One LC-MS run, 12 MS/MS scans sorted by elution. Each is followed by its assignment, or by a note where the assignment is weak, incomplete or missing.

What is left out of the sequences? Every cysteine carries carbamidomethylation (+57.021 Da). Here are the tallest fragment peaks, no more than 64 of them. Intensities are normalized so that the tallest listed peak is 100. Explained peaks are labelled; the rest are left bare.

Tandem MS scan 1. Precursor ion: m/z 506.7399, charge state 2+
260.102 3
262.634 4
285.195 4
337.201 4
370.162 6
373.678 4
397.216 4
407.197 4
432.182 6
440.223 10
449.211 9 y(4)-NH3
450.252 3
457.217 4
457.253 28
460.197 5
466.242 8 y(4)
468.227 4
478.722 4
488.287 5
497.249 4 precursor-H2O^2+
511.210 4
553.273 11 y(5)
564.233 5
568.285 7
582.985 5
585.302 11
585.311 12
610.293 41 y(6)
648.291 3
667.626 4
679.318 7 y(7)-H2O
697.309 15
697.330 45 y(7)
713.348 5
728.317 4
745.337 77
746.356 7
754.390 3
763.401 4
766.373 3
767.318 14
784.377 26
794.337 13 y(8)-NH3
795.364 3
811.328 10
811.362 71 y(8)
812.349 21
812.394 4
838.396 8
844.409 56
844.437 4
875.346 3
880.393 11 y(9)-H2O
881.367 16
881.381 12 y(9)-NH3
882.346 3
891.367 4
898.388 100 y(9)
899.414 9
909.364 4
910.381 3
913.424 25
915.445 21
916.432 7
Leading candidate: ISNSGSGYAR via the M+1 peak
How sure: 0.25
Alternative assignments: ISN(+0.98)SGSGYAR (confidence 0.15)
Observed mass: 1011.465 Da (M+1 peak)

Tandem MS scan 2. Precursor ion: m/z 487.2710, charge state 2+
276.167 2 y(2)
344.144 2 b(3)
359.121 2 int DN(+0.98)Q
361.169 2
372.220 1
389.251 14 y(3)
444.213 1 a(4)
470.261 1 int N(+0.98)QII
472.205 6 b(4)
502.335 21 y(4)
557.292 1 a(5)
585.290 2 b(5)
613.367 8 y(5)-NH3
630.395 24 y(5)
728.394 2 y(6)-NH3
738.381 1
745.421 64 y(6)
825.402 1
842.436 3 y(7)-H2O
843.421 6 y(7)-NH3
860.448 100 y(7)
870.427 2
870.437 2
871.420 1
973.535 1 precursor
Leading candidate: IDN(+0.98)QIITR
How sure: 0.99
Modified residues: deamidation on N3
Elemental formula: C41H72N12O15
Mass error: +3.5 ppm
Observed mass: 972.527 Da
Order not shown by the fragments: T7-R8

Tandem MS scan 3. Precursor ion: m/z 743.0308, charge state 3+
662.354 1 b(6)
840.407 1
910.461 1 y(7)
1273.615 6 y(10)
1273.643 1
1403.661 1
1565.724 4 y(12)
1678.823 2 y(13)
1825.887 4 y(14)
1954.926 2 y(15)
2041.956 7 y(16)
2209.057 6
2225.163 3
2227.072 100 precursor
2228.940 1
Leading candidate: GKSEFIYEPHQ(+0.98)YSEKIDR
How sure: 0.85
Modified residues: deamidation on Q11
Elemental formula: C100H147N25O33
Mass error: +5.1 ppm
Observed mass: 2226.071 Da
Order not shown by the fragments: G1-K2, Y7-E8, P9-Q11, Y12-R18

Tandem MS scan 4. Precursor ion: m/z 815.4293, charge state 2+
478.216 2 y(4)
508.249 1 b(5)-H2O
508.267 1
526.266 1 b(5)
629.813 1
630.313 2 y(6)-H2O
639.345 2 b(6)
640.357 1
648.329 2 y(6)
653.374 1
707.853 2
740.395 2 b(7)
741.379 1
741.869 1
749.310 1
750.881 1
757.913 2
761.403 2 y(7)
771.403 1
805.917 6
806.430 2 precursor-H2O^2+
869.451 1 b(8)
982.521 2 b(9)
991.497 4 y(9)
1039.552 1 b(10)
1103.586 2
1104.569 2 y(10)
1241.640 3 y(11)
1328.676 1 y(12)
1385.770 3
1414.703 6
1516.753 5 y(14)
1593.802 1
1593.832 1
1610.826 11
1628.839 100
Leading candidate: ITSSHLTELGLSDQ(+0.98)K
How sure: 0.95
Modified residues: deamidation on Q14
Elemental formula: C69H116N18O27
Mass error: +11.2 ppm
Observed mass: 1628.844 Da
Order not shown by the fragments: T2-S3, S12-K15

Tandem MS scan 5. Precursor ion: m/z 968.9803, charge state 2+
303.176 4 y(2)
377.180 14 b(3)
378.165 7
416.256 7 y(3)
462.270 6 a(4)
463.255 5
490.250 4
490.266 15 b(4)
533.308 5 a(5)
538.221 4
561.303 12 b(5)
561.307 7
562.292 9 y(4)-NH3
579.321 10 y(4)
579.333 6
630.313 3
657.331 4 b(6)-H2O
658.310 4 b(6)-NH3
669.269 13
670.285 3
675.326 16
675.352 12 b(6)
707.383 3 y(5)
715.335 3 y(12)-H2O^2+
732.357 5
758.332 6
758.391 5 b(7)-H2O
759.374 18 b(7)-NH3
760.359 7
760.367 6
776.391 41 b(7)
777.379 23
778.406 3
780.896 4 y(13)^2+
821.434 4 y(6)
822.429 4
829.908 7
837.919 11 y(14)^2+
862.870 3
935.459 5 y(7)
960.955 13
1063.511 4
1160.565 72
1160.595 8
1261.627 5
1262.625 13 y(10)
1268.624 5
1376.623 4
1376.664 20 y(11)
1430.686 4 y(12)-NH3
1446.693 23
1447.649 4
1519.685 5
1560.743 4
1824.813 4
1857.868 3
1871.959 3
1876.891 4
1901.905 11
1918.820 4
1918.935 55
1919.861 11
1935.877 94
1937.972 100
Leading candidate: VYNIANTPQ(+0.98)NNQYIQR
How sure: 0.60
Alternative assignments: VYNIAN(+0.98)TPQNNQYIQR (confidence 0.05)
Observed mass: 1935.946 Da

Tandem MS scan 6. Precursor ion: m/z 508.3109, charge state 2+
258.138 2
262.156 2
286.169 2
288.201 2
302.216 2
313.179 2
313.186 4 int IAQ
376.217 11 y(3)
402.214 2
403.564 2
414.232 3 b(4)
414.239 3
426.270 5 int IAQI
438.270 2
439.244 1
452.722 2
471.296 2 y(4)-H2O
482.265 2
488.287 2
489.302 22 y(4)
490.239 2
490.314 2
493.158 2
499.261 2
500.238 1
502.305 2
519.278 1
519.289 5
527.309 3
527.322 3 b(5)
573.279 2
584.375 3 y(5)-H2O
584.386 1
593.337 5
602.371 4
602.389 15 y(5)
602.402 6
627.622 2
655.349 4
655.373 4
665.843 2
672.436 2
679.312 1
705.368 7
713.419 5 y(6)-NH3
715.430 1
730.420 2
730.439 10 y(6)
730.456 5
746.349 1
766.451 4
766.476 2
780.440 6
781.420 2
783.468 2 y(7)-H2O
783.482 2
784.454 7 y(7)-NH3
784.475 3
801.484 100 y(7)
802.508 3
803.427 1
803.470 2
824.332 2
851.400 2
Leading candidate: TIAQILTQK
How sure: 0.99
Modified residues: none
Elemental formula: C45H82N12O14
Mass error: -0.1 ppm
Observed mass: 1014.607 Da
Order not shown by the fragments: T1-I2, T7-K9

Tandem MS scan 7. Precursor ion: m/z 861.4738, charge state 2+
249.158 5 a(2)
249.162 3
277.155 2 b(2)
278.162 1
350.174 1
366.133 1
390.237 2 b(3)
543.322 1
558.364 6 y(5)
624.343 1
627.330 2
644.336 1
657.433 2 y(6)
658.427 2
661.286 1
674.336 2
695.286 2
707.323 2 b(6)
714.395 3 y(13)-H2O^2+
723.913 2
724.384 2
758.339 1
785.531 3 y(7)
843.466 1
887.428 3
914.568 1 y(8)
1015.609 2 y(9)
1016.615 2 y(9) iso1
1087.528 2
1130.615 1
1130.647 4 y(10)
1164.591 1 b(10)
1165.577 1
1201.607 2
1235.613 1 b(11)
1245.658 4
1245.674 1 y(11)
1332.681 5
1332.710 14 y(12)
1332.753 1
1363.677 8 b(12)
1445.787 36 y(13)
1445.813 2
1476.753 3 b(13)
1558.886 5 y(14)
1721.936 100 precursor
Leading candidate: YILSDN(+0.98)TQ(+0.98)KVAQIVK
How sure: 0.99
Modified residues: deamidation on N6 and deamidation on Q8
Elemental formula: C77H128N18O26
Mass error: +4.8 ppm
Observed mass: 1720.933 Da
Order not shown by the fragments: V14-K15

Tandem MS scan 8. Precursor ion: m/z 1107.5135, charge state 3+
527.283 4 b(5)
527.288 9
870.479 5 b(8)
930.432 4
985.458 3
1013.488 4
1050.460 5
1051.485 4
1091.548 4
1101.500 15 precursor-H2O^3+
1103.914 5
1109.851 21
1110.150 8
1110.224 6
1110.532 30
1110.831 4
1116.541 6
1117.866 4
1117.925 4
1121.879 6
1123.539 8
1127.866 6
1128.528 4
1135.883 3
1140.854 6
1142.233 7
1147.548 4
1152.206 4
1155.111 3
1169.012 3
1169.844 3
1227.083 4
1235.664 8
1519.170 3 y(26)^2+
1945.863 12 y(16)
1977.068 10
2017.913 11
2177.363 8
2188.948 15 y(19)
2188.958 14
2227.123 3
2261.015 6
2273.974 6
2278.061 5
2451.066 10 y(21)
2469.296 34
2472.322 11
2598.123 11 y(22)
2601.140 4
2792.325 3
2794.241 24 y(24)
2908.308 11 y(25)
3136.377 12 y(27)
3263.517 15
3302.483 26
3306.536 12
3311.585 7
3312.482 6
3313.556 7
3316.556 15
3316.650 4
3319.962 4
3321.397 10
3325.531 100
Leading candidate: LAVENPVFDFGDAPDDYELNN(+0.98)QHNYVPAR
How sure: 0.30
Alternative assignments: LAVENPVFDFGDAPDDYELN(+0.98)NQHNYVPAR (confidence 0.15); LAVENPVFDFGDAPDDYELNNQ(+0.98)HNYVPAR (confidence 0.15); LAVENPVFDFGDAPDDYELNNQHN(+0.98)YVPAR (confidence 0.15)
Observed mass: 3319.519 Da

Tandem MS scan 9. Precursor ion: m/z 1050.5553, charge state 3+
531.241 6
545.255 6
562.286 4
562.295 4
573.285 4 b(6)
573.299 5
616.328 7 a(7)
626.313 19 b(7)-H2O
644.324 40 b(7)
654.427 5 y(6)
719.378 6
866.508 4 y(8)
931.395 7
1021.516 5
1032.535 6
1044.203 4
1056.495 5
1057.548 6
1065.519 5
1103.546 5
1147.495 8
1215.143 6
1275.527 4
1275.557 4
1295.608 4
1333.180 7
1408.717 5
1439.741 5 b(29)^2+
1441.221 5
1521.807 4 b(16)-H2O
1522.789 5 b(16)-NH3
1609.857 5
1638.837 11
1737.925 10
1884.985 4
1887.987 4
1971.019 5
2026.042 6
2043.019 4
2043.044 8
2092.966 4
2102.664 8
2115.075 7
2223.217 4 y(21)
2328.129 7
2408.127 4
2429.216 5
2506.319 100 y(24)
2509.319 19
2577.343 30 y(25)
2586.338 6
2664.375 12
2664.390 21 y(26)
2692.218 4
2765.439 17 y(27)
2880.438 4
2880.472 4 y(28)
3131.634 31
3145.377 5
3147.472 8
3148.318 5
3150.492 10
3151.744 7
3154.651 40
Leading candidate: VGIN(+0.98)TSAPDATLDIVANTADNTKPDGLLVPR
How sure: 0.85
Modified residues: deamidation on N4
Elemental formula: C135H225N37O49
Mass error: +6.0 ppm
Observed mass: 3148.644 Da
Order not shown by the fragments: V1-I3, P8-A10, T11-K23, P24-D25, G26-V29, P30-R31

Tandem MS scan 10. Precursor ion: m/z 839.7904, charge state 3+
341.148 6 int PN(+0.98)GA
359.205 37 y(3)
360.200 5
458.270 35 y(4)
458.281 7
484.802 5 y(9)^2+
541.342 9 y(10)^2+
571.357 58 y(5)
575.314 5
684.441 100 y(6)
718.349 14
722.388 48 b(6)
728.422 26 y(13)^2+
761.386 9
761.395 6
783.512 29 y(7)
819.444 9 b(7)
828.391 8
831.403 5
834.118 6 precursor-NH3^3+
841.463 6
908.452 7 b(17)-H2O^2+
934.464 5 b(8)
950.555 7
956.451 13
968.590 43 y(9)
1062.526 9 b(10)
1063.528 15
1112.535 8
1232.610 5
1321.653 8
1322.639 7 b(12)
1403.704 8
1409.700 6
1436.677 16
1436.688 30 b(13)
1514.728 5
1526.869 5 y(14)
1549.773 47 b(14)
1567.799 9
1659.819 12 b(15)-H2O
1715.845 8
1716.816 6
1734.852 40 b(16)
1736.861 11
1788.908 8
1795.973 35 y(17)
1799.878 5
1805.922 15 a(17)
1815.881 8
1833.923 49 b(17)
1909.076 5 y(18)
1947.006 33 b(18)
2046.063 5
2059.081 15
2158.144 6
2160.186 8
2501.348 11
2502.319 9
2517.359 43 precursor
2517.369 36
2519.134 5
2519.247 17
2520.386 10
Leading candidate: FKAFN(+0.98)LPN(+0.98)GAPYNLQGVIIVPSR
How sure: 0.85
Modified residues: deamidation on N5 and deamidation on N8
Elemental formula: C118H181N29O32
Mass error: +2.6 ppm
Observed mass: 2516.349 Da
Order not shown by the fragments: F1-N5, P11-Y12, Q15-G16, P21-R23

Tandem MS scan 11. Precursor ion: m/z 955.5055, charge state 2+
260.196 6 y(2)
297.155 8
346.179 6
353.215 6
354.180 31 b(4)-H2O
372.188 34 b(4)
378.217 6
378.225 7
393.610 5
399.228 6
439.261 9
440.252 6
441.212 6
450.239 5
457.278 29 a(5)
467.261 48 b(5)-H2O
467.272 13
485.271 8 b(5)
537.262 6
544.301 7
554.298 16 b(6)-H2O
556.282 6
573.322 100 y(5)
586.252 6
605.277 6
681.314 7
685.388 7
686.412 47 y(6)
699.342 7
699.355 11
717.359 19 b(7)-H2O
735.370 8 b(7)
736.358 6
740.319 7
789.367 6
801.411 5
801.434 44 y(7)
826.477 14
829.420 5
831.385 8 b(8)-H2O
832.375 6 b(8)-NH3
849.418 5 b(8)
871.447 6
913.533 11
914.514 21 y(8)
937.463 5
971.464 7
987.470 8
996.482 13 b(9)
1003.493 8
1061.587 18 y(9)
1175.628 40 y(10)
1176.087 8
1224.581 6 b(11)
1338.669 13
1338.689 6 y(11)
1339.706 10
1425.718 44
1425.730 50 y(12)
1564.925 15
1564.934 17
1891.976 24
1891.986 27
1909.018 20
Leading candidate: GINSISYNFLN(+0.98)LPSEIK
How sure: 0.99
Modified residues: deamidation on N11
Elemental formula: C87H136N20O28
Mass error: +6.9 ppm
Observed mass: 1908.996 Da
Order not shown by the fragments: G1-S4, P13-E15, I16-K17

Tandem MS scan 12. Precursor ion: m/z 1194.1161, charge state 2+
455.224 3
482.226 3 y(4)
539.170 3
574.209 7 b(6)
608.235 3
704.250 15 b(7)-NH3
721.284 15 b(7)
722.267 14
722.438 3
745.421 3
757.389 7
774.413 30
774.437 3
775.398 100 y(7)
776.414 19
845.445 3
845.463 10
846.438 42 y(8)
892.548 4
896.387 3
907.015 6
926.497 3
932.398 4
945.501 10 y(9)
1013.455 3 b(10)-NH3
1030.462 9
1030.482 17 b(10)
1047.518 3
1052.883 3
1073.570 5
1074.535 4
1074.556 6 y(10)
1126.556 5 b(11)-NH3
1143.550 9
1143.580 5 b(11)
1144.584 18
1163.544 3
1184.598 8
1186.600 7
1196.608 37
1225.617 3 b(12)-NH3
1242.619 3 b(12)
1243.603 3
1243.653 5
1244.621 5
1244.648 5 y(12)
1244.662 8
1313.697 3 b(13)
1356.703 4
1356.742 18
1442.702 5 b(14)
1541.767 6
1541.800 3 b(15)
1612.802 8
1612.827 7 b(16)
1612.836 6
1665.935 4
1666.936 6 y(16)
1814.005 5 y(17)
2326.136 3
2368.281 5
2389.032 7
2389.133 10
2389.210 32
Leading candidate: NTN(+0.98)AGDFPLVLVAEVAPPVYN(+0.98)GK
How sure: 0.80
Observed mass: 2386.218 Da

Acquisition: organism=Chryseobacterium nematophagum. Experimental condition: material: culture supernatant (secreted proteins); genotype: wild type; time: overnight culture; extract: TCA precipitation. Proteolytic enzyme: trypsin. Measured on timsTOF HT.